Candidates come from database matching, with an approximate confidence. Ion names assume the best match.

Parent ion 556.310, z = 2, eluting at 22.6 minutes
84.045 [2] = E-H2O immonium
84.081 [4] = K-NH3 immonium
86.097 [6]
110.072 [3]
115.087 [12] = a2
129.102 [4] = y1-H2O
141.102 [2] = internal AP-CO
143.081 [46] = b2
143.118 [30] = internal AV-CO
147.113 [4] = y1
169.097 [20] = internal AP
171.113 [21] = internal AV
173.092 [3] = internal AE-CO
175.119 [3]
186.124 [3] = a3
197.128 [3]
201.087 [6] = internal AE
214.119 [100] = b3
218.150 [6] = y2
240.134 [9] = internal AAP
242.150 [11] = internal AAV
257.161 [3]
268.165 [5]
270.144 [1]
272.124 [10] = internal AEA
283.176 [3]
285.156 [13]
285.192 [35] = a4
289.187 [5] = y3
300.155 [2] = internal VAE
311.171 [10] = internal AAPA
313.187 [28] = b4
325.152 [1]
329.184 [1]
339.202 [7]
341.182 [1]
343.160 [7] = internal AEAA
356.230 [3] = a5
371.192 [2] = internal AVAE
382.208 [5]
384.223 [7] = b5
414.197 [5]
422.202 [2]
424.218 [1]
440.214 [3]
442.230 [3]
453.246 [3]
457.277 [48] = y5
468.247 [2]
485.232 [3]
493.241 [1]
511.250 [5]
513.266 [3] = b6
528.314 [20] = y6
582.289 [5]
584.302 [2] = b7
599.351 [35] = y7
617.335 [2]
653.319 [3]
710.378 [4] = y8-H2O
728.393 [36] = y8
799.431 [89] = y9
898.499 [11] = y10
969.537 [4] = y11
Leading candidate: AAAVAEAAPAAAK 99%
Modified residues: none
Cleavages seen: 10 of 12
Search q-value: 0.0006
From protein: Ribosomal protein P2 (GL50803_0016588, A8BCP0)
Order not shown by the fragments: P9-A10

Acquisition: Species sampled: Giardia lamblia ATCC 50803. Recorded for this sample: material: trophozoite cells; medium: TYI-S-33; strain: WB-C6; genotype: parental, metronidazole sensitive. The digest was prepared with trypsin. The fragmentation method was HCD, and the measurements were made on Q Exactive Plus.